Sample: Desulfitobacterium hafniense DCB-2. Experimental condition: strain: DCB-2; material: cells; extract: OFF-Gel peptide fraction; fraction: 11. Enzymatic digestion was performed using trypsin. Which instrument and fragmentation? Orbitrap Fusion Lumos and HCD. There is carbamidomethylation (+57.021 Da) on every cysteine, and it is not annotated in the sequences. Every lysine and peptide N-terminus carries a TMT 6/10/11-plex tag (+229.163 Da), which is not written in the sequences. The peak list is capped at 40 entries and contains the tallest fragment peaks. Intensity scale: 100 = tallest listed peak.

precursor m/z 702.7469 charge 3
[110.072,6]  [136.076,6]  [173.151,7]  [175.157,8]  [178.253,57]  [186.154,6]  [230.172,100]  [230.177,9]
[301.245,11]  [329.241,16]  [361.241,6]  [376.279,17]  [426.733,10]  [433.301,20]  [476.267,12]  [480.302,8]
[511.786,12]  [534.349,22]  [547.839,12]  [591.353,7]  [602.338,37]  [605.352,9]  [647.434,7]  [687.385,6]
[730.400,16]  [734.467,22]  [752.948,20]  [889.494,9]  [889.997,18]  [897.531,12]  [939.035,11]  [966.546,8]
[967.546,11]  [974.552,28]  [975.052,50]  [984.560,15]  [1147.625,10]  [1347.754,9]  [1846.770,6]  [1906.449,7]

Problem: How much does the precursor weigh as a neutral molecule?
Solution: Multiplying (m/z − 1.00728) by 3 gives a neutral mass of 2105.219 Da.

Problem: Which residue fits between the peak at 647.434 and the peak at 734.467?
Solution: Difference 87.033, in line with serine (S) (residue mass 87.032).

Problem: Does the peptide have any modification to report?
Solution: None.

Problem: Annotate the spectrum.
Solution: y1 376.279 | y2 433.301 | y3 534.349 | y4 647.434 | y5 734.467 | y6 897.531 | y7 984.560 | y8 1147.625 | y9^2+ 752.948 | y12^2+ 889.494 | b1 329.241 | b4 602.338 | b5^2+ 480.302 | b7^2+ 605.352 | b9^2+ 730.400 | y7-18 966.546 | a1 301.245 | imm Y 136.076 | tag ion 230.172 | y12^2+ isotope 889.997

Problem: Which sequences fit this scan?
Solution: VSADKYSYSLTGK - secure

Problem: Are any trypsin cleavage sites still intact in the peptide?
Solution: 1, on the C-terminal side of K5.

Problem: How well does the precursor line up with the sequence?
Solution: The calculated m/z comes out at 702.7398, for an error of +10.0 ppm.

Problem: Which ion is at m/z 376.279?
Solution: The signal at m/z 376.279 corresponds to y1, namely the last residue (K), charge 1+.